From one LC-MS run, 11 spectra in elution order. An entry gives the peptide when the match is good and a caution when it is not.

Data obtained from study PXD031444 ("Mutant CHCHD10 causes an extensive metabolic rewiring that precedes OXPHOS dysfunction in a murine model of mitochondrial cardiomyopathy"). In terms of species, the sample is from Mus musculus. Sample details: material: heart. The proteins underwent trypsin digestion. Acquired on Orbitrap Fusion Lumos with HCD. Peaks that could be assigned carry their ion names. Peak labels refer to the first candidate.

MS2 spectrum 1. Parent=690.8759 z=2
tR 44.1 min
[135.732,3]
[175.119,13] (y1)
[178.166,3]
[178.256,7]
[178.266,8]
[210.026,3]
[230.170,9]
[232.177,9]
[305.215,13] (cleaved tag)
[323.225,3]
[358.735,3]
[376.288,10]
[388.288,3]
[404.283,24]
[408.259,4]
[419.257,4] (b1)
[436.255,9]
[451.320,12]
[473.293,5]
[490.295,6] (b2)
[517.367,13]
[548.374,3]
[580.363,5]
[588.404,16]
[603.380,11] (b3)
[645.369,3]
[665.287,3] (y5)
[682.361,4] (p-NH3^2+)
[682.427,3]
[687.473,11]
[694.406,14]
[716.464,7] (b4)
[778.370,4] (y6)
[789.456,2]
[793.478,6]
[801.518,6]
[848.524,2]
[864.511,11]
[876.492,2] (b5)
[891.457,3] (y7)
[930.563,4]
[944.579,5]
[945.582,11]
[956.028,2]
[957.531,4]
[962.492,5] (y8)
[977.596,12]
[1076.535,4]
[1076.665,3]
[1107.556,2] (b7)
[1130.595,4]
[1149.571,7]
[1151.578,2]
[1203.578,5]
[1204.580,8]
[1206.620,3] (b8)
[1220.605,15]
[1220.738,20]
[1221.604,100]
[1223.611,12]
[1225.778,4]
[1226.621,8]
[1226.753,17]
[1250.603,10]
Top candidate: [TMTpro]-NAILC[Carbamidomethyl]C[Carbamidomethyl]AVR
ID confidence: 90%
Modifications: a TMTpro tag on the N-terminus, carbamidomethylation on C5 and carbamidomethylation on C6 | Monoisotopic mass: 1379.7338 Da | Bonds covered: 7 of 8 | Protein: Myosin-binding protein C, cardiac-type (Mybpc3, O70468) | Neutral mass: 1379.737 Da

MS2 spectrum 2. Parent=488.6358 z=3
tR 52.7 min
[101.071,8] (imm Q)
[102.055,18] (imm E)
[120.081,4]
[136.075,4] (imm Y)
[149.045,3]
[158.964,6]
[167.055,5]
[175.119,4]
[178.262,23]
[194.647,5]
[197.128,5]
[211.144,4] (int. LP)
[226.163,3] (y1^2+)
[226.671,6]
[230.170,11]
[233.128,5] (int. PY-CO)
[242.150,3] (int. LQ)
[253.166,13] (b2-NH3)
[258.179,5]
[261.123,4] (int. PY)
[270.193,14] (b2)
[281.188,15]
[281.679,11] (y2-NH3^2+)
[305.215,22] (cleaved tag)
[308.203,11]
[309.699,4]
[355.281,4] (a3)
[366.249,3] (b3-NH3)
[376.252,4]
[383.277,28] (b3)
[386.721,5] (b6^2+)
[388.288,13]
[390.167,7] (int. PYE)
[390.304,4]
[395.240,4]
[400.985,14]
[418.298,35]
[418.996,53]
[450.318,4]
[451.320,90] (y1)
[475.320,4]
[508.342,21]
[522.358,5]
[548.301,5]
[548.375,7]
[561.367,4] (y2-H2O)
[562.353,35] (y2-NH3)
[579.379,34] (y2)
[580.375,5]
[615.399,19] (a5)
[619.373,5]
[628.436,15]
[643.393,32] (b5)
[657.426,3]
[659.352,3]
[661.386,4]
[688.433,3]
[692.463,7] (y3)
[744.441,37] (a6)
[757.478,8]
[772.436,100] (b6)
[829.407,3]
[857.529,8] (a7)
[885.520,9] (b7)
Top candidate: IRLPYELQK[TMTpro]
ID confidence: 99%
Modifications: a TMTpro tag on K9 | Monoisotopic mass: 1462.8832 Da | Bonds covered: 6 of 8 | Protein: Heat shock 70 kDa protein 4L (Hspa4l, P48722) | Neutral mass: 1462.886 Da

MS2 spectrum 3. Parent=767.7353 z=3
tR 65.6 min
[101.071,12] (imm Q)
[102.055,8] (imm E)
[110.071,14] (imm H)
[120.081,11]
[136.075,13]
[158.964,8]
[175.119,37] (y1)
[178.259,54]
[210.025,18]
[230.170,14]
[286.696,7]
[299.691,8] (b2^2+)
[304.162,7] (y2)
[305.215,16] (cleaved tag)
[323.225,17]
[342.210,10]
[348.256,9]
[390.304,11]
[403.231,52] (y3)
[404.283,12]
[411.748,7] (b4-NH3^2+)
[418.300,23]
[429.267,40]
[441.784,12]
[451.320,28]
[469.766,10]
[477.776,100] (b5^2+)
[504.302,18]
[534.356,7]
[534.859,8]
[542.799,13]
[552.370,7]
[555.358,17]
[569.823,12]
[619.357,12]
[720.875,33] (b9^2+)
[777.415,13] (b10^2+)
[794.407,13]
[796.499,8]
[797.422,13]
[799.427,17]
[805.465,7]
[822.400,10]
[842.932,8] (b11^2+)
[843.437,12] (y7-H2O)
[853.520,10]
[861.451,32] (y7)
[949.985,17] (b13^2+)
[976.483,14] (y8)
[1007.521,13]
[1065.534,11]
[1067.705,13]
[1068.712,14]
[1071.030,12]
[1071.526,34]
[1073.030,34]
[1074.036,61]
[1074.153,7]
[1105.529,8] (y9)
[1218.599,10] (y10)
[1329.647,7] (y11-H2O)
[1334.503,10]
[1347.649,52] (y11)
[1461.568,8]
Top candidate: [TMTpro]-HRLQN[Deamidated]EIEDLMVDVER
ID confidence: 95%
Modifications: a TMTpro tag on the N-terminus and deamidation on N5 | Monoisotopic mass: 2300.1755 Da | Bonds covered: 11 of 15 | Neutral mass: 2300.184 Da

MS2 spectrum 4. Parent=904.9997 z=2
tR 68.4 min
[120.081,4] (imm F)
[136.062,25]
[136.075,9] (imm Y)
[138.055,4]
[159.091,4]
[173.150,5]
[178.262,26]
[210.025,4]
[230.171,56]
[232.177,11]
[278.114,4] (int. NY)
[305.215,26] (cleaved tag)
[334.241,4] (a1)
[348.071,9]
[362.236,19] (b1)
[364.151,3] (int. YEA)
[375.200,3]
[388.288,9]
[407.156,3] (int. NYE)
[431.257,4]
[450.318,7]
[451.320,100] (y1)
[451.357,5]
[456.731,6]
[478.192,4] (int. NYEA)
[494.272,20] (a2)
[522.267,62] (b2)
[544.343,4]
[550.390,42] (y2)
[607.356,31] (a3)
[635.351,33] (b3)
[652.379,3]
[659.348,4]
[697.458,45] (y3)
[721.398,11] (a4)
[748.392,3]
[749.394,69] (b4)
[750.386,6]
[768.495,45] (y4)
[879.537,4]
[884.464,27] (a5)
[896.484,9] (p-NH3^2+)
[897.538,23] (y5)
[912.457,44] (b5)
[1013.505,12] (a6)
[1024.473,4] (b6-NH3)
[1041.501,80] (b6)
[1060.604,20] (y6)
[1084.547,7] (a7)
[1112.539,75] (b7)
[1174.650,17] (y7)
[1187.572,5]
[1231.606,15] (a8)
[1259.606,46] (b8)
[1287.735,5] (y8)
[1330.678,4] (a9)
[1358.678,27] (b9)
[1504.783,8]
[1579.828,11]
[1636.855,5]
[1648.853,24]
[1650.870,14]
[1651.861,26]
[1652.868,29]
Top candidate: [TMTpro]-GC[Carbamidomethyl]INYEAFVK[TMTpro]
ID confidence: 99%
Modifications: a TMTpro tag on the N-terminus, carbamidomethylation on C2 and a TMTpro tag on K10 | Monoisotopic mass: 1807.9788 Da | Bonds covered: 9 of 9 | Neutral mass: 1807.985 Da

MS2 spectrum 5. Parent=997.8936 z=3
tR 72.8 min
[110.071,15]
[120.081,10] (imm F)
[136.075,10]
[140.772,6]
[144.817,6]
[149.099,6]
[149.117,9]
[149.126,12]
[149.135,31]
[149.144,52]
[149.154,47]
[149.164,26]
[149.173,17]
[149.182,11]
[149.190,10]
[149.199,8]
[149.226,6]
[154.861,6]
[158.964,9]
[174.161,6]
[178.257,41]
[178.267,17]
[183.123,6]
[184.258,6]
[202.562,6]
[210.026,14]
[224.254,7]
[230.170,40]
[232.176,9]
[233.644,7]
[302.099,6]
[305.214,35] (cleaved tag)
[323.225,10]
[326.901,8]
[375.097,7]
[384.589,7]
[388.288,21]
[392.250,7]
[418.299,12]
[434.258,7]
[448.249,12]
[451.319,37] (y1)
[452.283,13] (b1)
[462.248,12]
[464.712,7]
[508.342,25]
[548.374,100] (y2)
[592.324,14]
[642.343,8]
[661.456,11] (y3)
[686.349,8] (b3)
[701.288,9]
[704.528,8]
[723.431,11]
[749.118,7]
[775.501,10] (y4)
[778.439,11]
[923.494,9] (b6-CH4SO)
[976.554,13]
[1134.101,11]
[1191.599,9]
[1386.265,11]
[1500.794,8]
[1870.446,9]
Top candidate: [TMTpro]-FSM[Oxidation]PGFK[TMTpro]AEGPEVDVNLPK[TMTpro] as its M+1 isotope
ID confidence: 80%
Neutral mass: 2990.659 Da (M+1 peak)

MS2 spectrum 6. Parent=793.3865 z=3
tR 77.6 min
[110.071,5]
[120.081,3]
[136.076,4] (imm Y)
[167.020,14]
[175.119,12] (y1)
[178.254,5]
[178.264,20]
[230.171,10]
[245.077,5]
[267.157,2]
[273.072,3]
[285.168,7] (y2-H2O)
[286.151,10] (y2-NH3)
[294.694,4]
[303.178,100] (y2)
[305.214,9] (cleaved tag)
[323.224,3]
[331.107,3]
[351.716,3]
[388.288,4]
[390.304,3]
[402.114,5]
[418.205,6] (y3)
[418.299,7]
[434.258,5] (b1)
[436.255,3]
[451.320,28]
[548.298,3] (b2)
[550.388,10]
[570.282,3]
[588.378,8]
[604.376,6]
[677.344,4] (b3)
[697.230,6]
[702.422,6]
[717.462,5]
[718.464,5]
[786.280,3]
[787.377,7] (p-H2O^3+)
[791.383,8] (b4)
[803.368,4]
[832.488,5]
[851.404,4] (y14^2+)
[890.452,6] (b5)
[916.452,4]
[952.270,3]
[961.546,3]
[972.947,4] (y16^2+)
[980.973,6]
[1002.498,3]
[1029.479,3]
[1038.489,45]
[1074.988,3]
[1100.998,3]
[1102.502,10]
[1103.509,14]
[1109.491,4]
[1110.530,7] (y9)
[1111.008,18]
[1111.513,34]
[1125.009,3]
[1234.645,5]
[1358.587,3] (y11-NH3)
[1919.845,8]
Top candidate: [TMTpro]-ENENVINEYSSILEDQR and a sodium ion in place of a proton (+21.982 Da), position not fixed by the fragments
ID confidence: 90%
Protein: Fibrinogen beta chain (Fgb, Q8K0E8) | Neutral mass: 2377.138 Da

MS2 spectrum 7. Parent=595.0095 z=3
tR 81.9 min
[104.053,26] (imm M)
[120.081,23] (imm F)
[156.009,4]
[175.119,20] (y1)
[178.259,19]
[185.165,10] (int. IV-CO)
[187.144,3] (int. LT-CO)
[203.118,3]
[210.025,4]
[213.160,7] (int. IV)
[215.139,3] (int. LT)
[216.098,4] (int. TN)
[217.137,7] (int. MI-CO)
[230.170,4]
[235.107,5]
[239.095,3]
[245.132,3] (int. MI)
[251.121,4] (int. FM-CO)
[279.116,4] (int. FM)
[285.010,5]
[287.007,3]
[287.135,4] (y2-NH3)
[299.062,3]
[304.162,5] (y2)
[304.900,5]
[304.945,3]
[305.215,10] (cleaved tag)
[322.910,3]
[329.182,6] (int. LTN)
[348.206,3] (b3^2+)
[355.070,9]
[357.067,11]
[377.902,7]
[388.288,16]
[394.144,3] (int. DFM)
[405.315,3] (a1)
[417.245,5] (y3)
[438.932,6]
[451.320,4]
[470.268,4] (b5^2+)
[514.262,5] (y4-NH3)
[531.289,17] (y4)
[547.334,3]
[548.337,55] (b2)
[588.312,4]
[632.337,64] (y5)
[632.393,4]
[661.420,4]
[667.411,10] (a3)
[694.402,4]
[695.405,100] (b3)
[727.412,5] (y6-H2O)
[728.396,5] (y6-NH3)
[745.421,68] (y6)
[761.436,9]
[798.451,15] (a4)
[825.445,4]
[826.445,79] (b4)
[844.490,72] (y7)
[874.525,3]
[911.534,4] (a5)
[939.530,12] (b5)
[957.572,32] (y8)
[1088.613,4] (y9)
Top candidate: K[TMTpro]DFMIVLTNLER
ID confidence: 98%
Modifications: a TMTpro tag on K1 | Monoisotopic mass: 1782.0034 Da | Bonds covered: 10 of 11 | Protein: Laminin subunit alpha-2 (Lama2, Q60675) | Neutral mass: 1782.007 Da

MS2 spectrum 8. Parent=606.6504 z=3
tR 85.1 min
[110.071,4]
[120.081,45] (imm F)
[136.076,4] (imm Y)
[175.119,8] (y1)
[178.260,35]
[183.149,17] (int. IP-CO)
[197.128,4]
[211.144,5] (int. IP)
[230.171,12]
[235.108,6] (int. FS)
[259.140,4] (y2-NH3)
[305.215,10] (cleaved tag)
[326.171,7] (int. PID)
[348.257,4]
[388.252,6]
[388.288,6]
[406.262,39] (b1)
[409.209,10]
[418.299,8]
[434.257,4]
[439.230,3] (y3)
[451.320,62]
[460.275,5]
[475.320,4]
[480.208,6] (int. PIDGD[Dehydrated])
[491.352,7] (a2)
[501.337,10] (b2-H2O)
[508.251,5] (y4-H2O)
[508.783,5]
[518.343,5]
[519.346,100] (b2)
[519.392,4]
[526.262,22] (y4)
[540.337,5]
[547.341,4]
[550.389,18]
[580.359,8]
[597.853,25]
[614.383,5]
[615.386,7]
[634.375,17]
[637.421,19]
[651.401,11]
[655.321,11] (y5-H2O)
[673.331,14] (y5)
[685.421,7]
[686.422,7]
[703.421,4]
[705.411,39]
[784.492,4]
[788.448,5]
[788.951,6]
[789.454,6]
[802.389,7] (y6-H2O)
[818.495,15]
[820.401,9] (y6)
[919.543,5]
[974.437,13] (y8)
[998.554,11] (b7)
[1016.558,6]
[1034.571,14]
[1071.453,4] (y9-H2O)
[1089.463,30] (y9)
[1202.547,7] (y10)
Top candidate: [TMTpro]-TIPIDGD[Dehydrated]FFSYTR
ID confidence: 65%
Neutral mass: 1816.929 Da

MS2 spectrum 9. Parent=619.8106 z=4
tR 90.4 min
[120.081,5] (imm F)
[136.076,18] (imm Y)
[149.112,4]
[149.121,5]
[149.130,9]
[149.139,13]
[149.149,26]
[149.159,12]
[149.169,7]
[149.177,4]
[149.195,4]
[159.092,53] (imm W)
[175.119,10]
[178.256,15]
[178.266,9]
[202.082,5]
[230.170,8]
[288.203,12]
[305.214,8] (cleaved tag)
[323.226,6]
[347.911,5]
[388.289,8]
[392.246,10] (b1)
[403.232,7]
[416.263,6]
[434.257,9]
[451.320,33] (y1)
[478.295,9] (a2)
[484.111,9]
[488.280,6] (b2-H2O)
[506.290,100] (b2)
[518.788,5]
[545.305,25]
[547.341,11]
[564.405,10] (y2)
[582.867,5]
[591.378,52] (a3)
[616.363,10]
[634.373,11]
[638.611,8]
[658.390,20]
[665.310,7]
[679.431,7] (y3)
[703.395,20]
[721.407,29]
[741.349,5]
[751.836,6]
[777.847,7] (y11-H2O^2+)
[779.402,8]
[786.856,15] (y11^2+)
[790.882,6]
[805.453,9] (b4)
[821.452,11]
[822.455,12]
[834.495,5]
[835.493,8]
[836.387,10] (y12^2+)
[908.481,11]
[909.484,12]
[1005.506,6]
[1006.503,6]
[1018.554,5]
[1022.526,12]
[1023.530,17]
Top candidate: [TMTpro]-SNIWVAGDAAC[Carbamidomethyl]FYDIK[TMTpro] with a calcium ion in place of two protons (+37.947 Da) (unlocalised)
ID confidence: 40%
Neutral mass: 2475.213 Da

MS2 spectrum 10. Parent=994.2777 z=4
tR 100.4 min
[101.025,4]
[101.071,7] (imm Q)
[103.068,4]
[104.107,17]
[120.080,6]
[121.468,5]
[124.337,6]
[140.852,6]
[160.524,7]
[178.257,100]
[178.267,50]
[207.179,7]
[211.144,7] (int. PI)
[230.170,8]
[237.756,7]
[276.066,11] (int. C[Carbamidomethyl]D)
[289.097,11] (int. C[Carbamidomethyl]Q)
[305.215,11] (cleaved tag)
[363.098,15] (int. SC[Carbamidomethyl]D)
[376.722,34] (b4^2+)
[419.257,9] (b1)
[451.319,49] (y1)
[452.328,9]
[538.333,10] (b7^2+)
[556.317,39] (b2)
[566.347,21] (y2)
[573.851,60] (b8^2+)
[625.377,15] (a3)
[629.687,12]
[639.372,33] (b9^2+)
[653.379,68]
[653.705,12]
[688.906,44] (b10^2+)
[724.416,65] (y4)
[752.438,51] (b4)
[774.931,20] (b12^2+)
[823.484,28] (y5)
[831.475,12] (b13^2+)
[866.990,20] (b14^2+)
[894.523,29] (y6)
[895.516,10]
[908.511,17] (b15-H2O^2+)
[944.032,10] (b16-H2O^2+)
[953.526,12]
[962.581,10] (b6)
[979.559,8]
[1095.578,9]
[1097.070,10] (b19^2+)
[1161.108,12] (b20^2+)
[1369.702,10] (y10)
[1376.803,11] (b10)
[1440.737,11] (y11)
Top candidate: [TMTpro]-NHPVPILAMVN[Deamidated]GLATAAGC[Carbamidomethyl]QLVASC[Carbamidomethyl]DIAVASDK[TMTpro] as its M+1 isotope
ID confidence: 90%
Modifications: a TMTpro tag on the N-terminus, deamidation on N11, carbamidomethylation on C19, carbamidomethylation on C25 and a TMTpro tag on K33 | Monoisotopic mass: 3972.0768 Da | Bonds covered: 20 of 32 | Protein: Enoyl-CoA hydratase domain-containing protein 3, mitochondrial (Echdc3, Q9D7J9) | Neutral mass: 3973.082 Da (M+1 peak)

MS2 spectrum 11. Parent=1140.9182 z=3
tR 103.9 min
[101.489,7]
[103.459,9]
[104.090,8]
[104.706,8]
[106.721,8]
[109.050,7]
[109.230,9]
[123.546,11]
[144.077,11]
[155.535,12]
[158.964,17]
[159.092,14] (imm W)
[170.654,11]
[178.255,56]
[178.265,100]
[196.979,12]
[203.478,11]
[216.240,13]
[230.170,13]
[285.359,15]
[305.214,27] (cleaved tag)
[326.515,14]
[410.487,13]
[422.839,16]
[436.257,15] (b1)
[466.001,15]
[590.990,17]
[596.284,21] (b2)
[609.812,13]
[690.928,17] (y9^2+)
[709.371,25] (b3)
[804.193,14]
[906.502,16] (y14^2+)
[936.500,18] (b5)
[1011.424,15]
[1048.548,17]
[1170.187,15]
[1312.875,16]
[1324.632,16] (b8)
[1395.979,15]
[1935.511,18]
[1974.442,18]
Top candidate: [TMTpro]-MC[Carbamidomethyl]LLNWSDPADDGGSDITGFIIERK[TMTpro] as its M+2 isotope
ID confidence: 90%
Modifications: a TMTpro tag on the N-terminus, carbamidomethylation on C2 and a TMTpro tag on K25 | Monoisotopic mass: 3417.7194 Da | Bonds covered: 7 of 24 | Protein: Titin (Ttn, A2ASS6) | Neutral mass: 3419.733 Da (M+2 peak)